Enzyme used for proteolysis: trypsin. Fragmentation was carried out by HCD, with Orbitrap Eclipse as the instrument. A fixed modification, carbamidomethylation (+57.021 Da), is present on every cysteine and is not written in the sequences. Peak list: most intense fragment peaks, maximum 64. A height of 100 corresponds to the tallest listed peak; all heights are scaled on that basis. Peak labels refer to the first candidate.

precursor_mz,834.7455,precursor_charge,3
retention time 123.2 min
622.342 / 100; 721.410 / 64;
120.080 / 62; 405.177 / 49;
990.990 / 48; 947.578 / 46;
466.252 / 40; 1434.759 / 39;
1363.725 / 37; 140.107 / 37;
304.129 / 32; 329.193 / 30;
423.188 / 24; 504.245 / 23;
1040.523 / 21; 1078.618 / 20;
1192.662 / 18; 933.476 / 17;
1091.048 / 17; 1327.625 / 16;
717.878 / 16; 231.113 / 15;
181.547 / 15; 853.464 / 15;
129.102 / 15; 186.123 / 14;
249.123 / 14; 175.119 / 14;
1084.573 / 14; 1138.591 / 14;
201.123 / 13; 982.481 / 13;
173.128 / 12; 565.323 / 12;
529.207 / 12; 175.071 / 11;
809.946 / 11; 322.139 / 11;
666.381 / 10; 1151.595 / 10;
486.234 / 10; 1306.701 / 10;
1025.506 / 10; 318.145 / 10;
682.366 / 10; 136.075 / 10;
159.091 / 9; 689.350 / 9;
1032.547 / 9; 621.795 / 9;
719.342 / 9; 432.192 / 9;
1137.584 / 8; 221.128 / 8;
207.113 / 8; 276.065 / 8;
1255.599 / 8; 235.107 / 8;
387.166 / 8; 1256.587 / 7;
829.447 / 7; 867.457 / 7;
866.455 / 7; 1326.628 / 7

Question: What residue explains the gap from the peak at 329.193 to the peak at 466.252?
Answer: A gap of 137.059 fits histidine (H), residue mass 137.059.

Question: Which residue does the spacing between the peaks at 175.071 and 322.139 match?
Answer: The match is phenylalanine (F): gap 147.068, residue mass 147.068.

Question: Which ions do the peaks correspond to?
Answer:
mz,ion
175.119,y1 +R
329.193,y3 +GP
466.252,y4 +H
565.323,y5 +V
622.342,y6 +G
721.410,y7 +V
947.578,y9 +LL
1078.618,y10 +M
1192.662,y11 +N
1306.701,y12 +N
1363.725,y13 +G
682.366,y13(2+)
1434.759,y14 +A
717.878,y14(2+)
809.946,y15(2+) +K(prop)
853.464,y16(2+) +S
933.476,y17(2+) +C
990.990,y18(2+) +D
1040.523,y19(2+) +V
1091.048,y20(2+) +T
175.071,b2 +SS
322.139,b3 +F
423.188,b4 +T
982.481,y18-17(2+)
304.129,b3-18
405.177,b4-18
504.245,b5-18
173.128,internal TV-28
201.123,internal TV
207.113,internal SF-28
221.128,internal FT-28
231.113,internal FT-18
235.107,internal SF
249.123,internal FT
276.065,internal DC
432.192,internal CSK(prop)
120.080,immonium F

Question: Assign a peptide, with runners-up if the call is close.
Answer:
  SSFTVDCSK(prop)AGNNMLLVGVHGPR, probable

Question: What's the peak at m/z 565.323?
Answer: The ion y5 accounts for m/z 565.323: the last 5 residues (VHGPR), charge 1+.

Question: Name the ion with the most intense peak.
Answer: At m/z 622.342 the ion is y6, which denotes the last 6 residues (GVHGPR), charge 1+.

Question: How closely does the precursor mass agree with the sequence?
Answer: The deviation from the calculated m/z of 834.7458 is -0.3 ppm.

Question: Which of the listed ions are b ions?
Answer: b2, b3 and b4.